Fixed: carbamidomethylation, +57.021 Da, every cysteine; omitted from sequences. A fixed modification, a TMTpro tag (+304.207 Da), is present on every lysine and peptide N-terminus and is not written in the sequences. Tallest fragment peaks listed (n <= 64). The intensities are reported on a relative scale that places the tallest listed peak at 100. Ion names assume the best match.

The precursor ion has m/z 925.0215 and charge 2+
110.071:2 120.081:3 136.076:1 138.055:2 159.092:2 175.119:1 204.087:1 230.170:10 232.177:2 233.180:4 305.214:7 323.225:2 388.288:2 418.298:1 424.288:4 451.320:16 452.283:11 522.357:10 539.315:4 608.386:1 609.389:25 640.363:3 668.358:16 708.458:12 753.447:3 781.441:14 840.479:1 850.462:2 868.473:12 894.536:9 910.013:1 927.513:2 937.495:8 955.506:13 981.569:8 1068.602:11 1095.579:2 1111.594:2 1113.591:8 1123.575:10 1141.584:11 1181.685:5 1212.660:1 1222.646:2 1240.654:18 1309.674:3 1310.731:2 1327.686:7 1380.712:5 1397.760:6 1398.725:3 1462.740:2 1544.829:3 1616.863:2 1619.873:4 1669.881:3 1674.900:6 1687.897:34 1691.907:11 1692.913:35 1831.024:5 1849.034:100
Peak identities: 120.08 is imm. F | 159.09 is imm. W | 305.21 is intact tag | 424.29 is a1 | 451.32 is y1 | 452.28 is b1 | 522.36 is y2 | 539.32 is b2 | 609.39 is y3 | 640.36 is a3 | 668.36 is b3 | 708.46 is y4 | 753.45 is a4 | 781.44 is b4 | 840.48 is a5 | 850.46 is b5-H2O | 868.47 is b5 | 894.54 is y5 | 927.51 is a6 | 937.50 is b6-H2O | 955.51 is b6 | 981.57 is y6 | 1068.60 is y7 | 1113.59 is a7 | 1123.58 is b7-H2O | 1141.58 is b7 | 1181.69 is y8 | 1212.66 is a8 | 1222.65 is b8-H2O | 1240.65 is b8 | 1309.67 is b9-H2O | 1310.73 is y9 | 1327.69 is b9 | 1380.71 is b10-H2O | 1397.76 is y10 | 1398.73 is b10 | 1849.03 is parent
Likeliest peptide: FSELSSWVSAK
Certainty: 99%
Elemental formula: C73[13C]14H135N15[15N]4O24
Precursor error: +0.3 ppm
Measured neutral mass: 1848.028 Da
Order taken from the database: none

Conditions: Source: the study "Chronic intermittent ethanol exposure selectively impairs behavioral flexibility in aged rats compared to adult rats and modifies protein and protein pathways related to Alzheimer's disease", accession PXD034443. This sample is of Rattus norvegicus origin. Recorded for this sample: material: hippocampus; time: young adult (8 weeks old at start); tmt mix: ethanol gavage and water gavage rats; fraction: 16. The proteins were cleaved with trypsin. The instrument was Q Exactive HF.